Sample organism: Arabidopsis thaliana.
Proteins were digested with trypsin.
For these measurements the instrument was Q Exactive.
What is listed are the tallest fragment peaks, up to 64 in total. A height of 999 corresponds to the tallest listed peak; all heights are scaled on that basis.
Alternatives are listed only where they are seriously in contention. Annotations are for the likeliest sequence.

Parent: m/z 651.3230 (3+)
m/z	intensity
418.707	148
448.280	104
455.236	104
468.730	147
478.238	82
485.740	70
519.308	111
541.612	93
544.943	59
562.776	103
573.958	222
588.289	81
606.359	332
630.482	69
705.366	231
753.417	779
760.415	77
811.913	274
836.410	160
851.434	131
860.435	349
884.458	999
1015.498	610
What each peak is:
mz,ion
448.280,y4
753.417,y7 +FSA
884.458,y8 +M
1015.498,y9 +M
811.913,y14²⁺
541.612,y14³⁺
860.435,y15²⁺ +P
573.958,y15³⁺
851.434,y15-H2O²⁺
705.366,PHDKQV internal
Peptide matches:
1. MTPHDKQVMMFSATLSK (very likely)
Modifications: none
Elemental formula: C84H138N22O25S3
Monoisotopic mass: 1950.9366 Da
Precursor error: +5.4 ppm
Backbone bonds with an ion: 6 of 16
Neutral mass: 1950.947 Da